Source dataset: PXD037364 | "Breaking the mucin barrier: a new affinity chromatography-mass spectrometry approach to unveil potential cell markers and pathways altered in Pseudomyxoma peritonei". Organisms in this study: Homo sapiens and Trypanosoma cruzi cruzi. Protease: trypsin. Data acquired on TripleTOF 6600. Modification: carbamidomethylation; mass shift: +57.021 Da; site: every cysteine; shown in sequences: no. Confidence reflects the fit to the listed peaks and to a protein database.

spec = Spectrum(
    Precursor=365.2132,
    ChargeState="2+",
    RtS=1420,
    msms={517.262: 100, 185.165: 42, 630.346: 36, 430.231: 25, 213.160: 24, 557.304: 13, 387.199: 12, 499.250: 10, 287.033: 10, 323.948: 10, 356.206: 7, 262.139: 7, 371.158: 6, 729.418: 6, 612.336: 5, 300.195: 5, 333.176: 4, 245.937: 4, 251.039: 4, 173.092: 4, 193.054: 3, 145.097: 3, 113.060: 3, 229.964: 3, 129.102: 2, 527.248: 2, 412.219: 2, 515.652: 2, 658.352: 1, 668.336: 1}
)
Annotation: 517.262: y5; 185.165: a2; 630.346: y6; 430.231: y4; 213.160: b2; 499.250: y5-H2O; 356.206: p-H2O++; 262.139: y2; 371.158: internal SPAD; 729.418: p; 612.336: y6-H2O; 300.195: b3; 333.176: y3; 129.102: y1-H2O; 412.219: y4-H2O
Peptide candidates:
#1 VLSPADK - 90%
Modifications: none | Formula: C32H56N8O11 | Monoisotopic mass: 728.4069 Da | Mass error: +6.8 ppm | Intensity explained: 79% | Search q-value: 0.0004 | Protein match: Hemoglobin subunit alpha (HBA1, P69905) | Measured neutral mass: 728.412 Da